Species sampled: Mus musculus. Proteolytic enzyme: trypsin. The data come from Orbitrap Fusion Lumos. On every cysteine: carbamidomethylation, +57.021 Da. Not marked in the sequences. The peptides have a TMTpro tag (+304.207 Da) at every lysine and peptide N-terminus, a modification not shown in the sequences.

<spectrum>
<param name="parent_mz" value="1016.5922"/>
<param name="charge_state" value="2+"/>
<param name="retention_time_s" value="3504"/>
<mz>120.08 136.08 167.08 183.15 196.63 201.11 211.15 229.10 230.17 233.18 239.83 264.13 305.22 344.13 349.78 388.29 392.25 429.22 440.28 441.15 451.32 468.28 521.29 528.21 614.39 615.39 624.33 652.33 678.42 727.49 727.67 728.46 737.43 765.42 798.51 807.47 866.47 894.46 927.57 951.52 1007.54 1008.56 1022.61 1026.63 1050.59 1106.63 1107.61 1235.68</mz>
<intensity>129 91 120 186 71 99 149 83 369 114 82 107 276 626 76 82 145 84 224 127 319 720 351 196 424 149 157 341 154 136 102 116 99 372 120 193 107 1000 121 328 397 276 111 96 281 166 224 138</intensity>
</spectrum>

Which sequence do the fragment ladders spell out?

Precursor m/z = 1016.5922, charge = 2+, neutral mass = 2031.170 Da.

The y ladder begins at 19.018 (water plus a proton) and is read from the C-terminus:
y1 451.32: +432.30 = K(+304.21)
y2 614.39: +163.07 = Y
y4 798.51: +184.12 = a gap consistent with A + L/I
Delta (MH+ - last y): 1233.67 = a gap that this step does not resolve

b series (read from the N-terminus; start 1.007, a proton):
b1 392.25: +391.24 = S with the terminal +304.21
b2 521.29: +129.04 = E
b3 652.33: +131.04 = M
b4 765.42: +113.09 = L/I
b5 894.46: +129.04 = E
b6 1007.54: +113.08 = L/I

From b 1007.54, y 798.51 and the neutral mass: 227.13 = a gap consistent with A + R, or L/I + N, or Q + V

Reading, N- to C-terminus: SEMLEL<227.13><184.12>YK (unresolved stretches are given as masses). Leu and Ile weigh the same, so both are written L.

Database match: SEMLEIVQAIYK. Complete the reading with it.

The gap of 227.13 is VQ, calculated 227.127.
The gap of 184.12 is AI, calculated 184.121.
The whole peptide comes to 2031.157 Da, against 2031.170 measured.

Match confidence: confident
Fragment matches:
m/z 136.08: Y immonium
m/z 305.22: tag ion
m/z 392.25: b1+
m/z 451.32: y1+
m/z 521.29: b2+
m/z 614.39: y2+
m/z 624.33: a3+
m/z 652.33: b3+
m/z 765.42: b4+
m/z 798.51: y4+
m/z 866.47: a5+
m/z 894.46: b5+
m/z 1007.54: b6+